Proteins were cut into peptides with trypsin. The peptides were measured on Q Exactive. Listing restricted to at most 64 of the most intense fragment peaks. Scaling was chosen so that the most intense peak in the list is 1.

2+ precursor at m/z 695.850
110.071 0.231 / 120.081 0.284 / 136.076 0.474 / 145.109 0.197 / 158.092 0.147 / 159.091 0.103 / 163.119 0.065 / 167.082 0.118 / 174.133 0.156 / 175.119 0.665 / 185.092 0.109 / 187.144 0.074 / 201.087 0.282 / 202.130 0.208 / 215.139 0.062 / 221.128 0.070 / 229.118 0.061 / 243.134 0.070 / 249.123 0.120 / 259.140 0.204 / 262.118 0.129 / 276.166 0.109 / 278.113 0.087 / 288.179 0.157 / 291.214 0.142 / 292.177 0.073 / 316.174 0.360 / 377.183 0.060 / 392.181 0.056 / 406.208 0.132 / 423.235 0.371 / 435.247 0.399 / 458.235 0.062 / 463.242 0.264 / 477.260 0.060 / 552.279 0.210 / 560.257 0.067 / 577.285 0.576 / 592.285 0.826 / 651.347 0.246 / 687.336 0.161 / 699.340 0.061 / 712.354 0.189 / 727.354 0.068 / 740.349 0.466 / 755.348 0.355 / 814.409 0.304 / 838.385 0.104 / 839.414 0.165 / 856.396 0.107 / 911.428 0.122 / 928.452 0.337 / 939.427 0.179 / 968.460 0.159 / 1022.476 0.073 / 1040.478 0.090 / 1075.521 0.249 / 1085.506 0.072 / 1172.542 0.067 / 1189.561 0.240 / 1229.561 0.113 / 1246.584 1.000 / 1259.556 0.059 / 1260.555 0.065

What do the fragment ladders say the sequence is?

Converting the precursor at m/z 695.850 (2+) to neutral mass gives 1389.685 Da.

The y ions, taken from the C-terminus, build up from water plus a proton (19.018):
y1 175.119: +156.101 = R
y2 276.166: +101.047 = T
y3 423.235: +147.069 = F
y4 552.279: +129.044 = E
y5 651.347: +99.068 = V
y6 814.409: +163.062 = Y
y7 928.452: +114.043 = N
y8 1075.521: +147.069 = F
y9 1189.561: +114.040 = N
Remaining mass between the last y ion and MH+: 201.13 = G with the terminal +144.10

b fragments, read from the N-terminus, starting with one proton (1.007):
b1 202.130: +201.123 = G with the terminal +144.10
b2 316.174: +114.044 = N
b3 463.242: +147.068 = F
b4 577.285: +114.043 = N
b5 740.349: +163.064 = Y
b6 839.414: +99.065 = V
b7 968.460: +129.046 = E
Delta mass, final b ion to full peptide (MH+ minus water): 404.22 = a stretch of undetermined residues

The peptide [iTRAQ4plex]-GNFNYVEFTR is the match, with a theoretical mass of 1389.680 Da.

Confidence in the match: 99%
Peak labels: Imm-F 120.08 | Imm-Y 136.08 | cleaved tag 145.11 | y1-17 158.09 | a1 174.13 | y1 175.12 | b1 202.13 | int. FT-28 221.13 | int. VE 229.12 | int. FT 249.12 | y2-17 259.14 | int. NF 262.12 | y2 276.17 | int. NY 278.11 | a2 288.18 | b2 316.17 | int. NYV 377.18 | int. YVE 392.18 | y3-17 406.21 | y3 423.24 | a3 435.25 | b3 463.24 | y4 552.28 | b4-17 560.26 | b4 577.29 | y5 651.35 | p-17^2 687.34 | a5 712.35 | b5 740.35 | y6 814.41 | b6 839.41 | y7-17 911.43 | y7 928.45 | b7 968.46 | y8 1075.52 | y9-17 1172.54 | y9 1189.56